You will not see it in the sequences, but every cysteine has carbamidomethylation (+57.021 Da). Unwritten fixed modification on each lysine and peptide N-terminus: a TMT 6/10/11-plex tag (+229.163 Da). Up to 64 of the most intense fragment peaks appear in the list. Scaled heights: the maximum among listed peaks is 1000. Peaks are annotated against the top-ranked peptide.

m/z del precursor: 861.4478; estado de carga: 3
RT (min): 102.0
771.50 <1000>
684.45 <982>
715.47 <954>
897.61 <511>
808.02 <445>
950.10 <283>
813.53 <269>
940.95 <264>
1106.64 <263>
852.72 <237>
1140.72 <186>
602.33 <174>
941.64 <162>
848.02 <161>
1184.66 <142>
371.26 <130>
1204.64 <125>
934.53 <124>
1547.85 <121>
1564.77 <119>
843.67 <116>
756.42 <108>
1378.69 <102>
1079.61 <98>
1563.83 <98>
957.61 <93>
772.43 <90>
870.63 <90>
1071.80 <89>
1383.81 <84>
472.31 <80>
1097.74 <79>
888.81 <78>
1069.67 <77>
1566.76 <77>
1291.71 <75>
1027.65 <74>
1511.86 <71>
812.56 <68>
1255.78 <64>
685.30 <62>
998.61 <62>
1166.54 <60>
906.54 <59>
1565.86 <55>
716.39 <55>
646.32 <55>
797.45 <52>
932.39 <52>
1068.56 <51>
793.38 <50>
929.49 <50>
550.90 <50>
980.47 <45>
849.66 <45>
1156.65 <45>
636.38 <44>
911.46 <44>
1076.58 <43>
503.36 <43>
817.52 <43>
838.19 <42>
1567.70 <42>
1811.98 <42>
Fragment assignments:
371.26 → y3+
472.31 → y4+
684.45 → y6+
771.50 → y7+
870.63 → y8+
957.61 → y9+
934.53 → y17++
503.36 → b3+
602.33 → b4+
715.47 → b5+
812.56 → b6+
1027.65 → b8+
1140.72 → b9+
1255.78 → b10+
1383.81 → b11+
1511.86 → b12+
756.42 → b12++
813.53 → b13++
1811.98 → b15+
906.54 → b15++
950.10 → b16++
998.61 → b17++
1106.64 → b19++
1204.64 → b21++
848.02 → b14-H2O++
897.61 → b15-H2O++
940.95 → b16-H2O++
1097.74 → b19-H2O++
685.30 → y6+ 13C
716.39 → b5+ 13C
772.43 → y7+ 13C
Likeliest peptide: GTDVLPSQIDQQNSVSPDTPVR - 99%
Modifications: only the fixed ones
Chemical formula: C106[13C]4H181N30[15N]O40
Calculated monoisotopic mass: 2581.3187 Da
Share of listed intensity explained: 70%
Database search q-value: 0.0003
Protein's organism: Homo sapiens
Precursor neutral mass: 2581.322 Da
Order not shown by the fragments: G1-D3, S7-Q8, P20-V21

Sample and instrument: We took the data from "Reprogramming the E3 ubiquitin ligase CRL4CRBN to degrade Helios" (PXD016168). Source organism: Homo sapiens. Recorded for this sample: run type: fraction series; strain: Jurkat; material: cells; health: T-cell acute lymphoblastic leukemia cell line; time: 4 hours; tmt channels: vehicle (DMSO) x3, ALV1 1 µM, ALV2 1 µM; fraction: 13. Cleavage enzyme: trypsin. Acquisition: CID on Orbitrap Fusion Lumos. Expect fragment mass errors of up to 0.5 m/z.